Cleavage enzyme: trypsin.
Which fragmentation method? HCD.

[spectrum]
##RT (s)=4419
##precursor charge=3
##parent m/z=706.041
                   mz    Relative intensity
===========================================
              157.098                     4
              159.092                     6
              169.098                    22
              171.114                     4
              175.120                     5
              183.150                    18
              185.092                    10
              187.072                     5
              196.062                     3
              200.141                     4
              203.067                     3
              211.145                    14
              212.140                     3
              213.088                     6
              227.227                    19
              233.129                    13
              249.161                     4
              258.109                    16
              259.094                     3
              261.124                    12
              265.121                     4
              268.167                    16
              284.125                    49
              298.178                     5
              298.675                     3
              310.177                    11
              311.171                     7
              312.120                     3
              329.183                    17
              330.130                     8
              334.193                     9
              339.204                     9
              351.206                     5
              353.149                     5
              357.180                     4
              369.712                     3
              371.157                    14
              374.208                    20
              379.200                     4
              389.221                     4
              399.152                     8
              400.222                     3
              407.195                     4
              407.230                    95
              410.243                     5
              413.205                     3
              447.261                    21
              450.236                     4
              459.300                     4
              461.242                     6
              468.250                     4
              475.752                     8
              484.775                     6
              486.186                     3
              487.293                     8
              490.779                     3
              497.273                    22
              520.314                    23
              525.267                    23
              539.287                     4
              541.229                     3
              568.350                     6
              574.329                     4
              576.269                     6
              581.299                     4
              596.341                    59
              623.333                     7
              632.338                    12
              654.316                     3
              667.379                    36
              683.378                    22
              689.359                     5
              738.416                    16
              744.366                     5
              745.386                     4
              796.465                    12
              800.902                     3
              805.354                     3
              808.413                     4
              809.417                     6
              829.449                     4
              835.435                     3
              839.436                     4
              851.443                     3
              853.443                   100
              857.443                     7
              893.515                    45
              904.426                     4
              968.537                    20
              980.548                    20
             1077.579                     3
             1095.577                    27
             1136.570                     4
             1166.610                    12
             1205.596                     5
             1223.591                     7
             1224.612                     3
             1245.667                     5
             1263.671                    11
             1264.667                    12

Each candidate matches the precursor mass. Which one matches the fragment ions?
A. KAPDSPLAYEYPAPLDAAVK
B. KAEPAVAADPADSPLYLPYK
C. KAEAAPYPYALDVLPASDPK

Option B. The b and y ions that match come to 2 for A, 26 for B and 3 for C.

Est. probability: 0.99
Explained peaks: b9 at 853.44, y3 at 407.23, b6 at 596.34, ADP internal at 284.13, y7 at 893.52, b7 at 667.38, y9 at 1095.58, y4 at 520.31, PAVAAD internal at 525.27, b5 at 497.27, PA internal at 169.10, y5 at 683.38, y7 2+ at 447.26, y8 at 980.55, PLY internal at 374.21, PL-CO internal at 183.15, b3 at 329.18, b8 at 738.42, PAV internal at 268.17, AAD internal at 258.11, PL internal at 211.15, PADS internal at 371.16, PY-CO internal at 233.13, y10 at 1166.61, y11 isotope at 1264.67, PY internal at 261.12, y11 2+ at 632.34, y6 at 796.47, y2 at 310.18, y11 at 1263.67, SP internal at 185.09, b7 2+ at 334.19, PAVA internal at 339.20, b10 2+ at 475.75, DPAD internal at 399.15, PLYL internal at 487.29, b13 at 1223.59, y11-H2O 2+ at 623.33, b3-H2O at 311.17, a6 at 568.35, SPLY internal at 461.24, DP internal at 213.09, PAVAA internal at 410.24, AD internal at 187.07, SPL internal at 298.18, AV internal at 171.11, PADSPL internal at 581.30, VAAD internal at 357.18, b2 at 200.14, y3-H2O at 389.22, b12 at 1136.57, y9-H2O 2+ at 539.29, SP-CO internal at 157.10, b8 2+ at 369.71, DS internal at 203.07, b6 2+ at 298.68, y8 2+ at 490.78, b9-H2O at 835.44, DSPL internal at 413.21